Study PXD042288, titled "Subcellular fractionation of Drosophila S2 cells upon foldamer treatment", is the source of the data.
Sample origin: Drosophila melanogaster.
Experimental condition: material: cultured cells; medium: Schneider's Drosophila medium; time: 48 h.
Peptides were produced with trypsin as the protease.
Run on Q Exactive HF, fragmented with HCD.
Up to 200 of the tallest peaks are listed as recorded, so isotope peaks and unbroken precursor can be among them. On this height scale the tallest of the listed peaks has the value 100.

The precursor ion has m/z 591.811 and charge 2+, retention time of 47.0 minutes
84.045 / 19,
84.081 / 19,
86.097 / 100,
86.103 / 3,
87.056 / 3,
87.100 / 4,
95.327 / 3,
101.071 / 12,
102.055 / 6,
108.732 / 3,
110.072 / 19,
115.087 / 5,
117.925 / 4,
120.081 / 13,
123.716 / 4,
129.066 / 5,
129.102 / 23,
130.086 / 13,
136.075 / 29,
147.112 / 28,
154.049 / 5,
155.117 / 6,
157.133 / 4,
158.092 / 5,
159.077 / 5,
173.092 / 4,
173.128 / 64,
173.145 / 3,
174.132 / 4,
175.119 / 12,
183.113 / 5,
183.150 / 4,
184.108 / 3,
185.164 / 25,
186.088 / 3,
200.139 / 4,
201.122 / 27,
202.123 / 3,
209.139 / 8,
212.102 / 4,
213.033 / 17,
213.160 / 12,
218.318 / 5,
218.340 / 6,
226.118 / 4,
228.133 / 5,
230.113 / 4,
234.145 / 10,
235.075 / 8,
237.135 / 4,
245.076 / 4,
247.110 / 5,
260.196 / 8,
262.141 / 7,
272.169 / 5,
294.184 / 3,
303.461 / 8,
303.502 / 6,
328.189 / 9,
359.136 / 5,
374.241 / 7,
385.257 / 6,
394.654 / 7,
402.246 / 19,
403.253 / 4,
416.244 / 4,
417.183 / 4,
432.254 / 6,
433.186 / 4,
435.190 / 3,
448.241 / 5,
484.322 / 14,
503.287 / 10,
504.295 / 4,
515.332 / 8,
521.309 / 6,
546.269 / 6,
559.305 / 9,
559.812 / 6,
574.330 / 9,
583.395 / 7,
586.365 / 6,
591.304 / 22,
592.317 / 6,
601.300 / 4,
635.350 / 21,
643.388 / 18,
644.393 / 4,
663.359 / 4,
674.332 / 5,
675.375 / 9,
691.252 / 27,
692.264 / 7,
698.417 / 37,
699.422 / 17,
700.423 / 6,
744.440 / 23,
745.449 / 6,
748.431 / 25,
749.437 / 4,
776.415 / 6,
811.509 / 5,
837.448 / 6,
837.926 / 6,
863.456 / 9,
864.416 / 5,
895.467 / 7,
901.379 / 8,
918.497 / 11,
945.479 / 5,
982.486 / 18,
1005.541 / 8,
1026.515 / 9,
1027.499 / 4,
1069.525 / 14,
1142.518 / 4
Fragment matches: 147.112 y1, 260.196 y2, 374.241 y3, 521.309 y4, 635.350 y5, 748.431 y6, 895.467 y7, 448.241 y7++, 982.486 y8, 1069.525 y9, 201.122 b2, 435.190 b4, 129.102 y1-H2O, 130.086 y1-NH3, 918.497 y8-CH4SO, 183.113 b2-H2O, 417.183 b4-H2O, 173.128 a2, 559.812 precursor-CH4SO++, 84.081 immonium K-NH3, 86.097 immonium L/I, 87.056 immonium N, 120.081 immonium F, 87.100 immonium L/I iso1, 174.132 a2 iso1, 202.123 b2 iso1, 749.437 y6 iso1
Candidate peptides: {"LSSM[Oxidation]LNFNLK": 0.99}
Molecular formula: C52H87N13O16S
Intensity explained: 38%
Bond coverage: 9 of 9
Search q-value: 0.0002
Protein: Ubiquitin conjugation factor E4 B (Ube4B, Q9VK44)
Position in protein: 1030-1039
Protein's organism: Drosophila melanogaster